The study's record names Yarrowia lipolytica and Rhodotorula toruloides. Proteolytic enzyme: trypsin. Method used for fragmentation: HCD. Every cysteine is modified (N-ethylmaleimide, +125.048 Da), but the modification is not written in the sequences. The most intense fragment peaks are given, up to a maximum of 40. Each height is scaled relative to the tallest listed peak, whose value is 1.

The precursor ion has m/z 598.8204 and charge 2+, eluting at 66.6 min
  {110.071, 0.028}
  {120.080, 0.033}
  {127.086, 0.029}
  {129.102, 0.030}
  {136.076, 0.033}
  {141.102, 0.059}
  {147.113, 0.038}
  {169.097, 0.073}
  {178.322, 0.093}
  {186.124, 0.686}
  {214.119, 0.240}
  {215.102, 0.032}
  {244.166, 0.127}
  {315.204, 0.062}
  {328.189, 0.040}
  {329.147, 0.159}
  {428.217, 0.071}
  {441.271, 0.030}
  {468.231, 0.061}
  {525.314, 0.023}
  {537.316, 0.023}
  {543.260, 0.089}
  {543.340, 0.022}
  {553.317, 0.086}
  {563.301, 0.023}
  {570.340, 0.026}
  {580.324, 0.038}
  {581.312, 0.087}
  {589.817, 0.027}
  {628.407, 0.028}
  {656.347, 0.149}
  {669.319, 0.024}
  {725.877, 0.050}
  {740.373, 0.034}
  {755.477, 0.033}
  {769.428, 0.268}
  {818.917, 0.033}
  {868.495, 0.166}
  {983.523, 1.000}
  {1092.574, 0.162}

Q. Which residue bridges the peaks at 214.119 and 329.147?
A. That is a gap of 115.028, so it matches aspartate (D) (residue mass 115.027).

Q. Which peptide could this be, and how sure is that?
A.
1. NVDVILCAPK [secure, 99%]

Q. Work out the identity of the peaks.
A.
mz,ion
129.102,y1-H2O
141.102,internal AP-CO
147.113,y1
169.097,internal AP
186.124,a2
214.119,b2
215.102,internal VD
244.166,y2
315.204,y3
328.189,internal DVI
329.147,b3
428.217,b4
441.271,internal DVIL
543.260,y4
589.817,precursor-H2O++
656.347,y5
769.428,y6
868.495,y7
983.523,y8

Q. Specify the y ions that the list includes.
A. y1, y2, y3, y4, y5, y6, y7 and y8.

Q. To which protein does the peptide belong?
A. Ketol-acid reductoisomerase, mitochondrial (Rt10032_c06g2685, A0A511KE64, Rhodotorula toruloides), residues 184 to 193; number of other genes with the same peptide: 2.

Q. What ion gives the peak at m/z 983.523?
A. The peak at m/z 983.523 is assigned to y8, which represents the last 8 residues (DVILCAPK), charge 1+.